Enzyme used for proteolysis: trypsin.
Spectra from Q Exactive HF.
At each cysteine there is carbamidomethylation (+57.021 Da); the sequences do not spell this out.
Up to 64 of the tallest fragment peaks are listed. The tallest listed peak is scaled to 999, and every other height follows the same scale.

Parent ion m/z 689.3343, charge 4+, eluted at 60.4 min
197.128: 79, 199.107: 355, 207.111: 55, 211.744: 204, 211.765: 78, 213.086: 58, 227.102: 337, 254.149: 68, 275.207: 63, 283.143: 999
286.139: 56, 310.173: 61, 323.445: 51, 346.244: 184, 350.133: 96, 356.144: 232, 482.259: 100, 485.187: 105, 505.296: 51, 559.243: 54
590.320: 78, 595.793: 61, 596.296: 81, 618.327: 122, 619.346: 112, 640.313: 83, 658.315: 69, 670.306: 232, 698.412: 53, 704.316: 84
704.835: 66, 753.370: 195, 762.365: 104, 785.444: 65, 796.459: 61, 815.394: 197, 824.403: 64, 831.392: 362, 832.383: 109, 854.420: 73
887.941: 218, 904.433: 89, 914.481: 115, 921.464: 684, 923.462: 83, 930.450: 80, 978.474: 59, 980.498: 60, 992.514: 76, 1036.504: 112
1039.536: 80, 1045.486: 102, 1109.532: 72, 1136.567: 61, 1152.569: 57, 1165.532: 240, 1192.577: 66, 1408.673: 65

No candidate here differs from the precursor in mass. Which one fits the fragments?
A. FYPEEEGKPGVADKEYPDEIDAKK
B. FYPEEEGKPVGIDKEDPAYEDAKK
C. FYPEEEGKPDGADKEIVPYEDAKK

Answer: B
Matched b and y fragment ions: 6 for A, 14 for B and 8 for C.

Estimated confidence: 0.99
What each peak is: internal PV = 197.128 | internal PE-CO = 199.107 | internal DP = 213.086 | internal PE = 227.102 | internal PVG = 254.149 | y(2) = 275.207 | a(2) = 283.143 | internal GID = 286.139 | y(3) = 346.244 | internal PEE = 356.144 | internal PVGID = 482.259 | internal PEEE = 485.187 | y(5) = 590.320 | internal PEEEGK = 670.306 | y(12)²⁺ = 704.835 | y(6) = 753.370 | y(22)³⁺ = 815.394 | y(7) = 824.403 | y(16)²⁺ = 887.941 | y(8)-NH3 = 904.433 | y(8) = 921.464 | y(18)²⁺ = 980.498 | y(9) = 1036.504 | y(20)²⁺ = 1109.532 | y(10) = 1165.532 | y(12) = 1408.673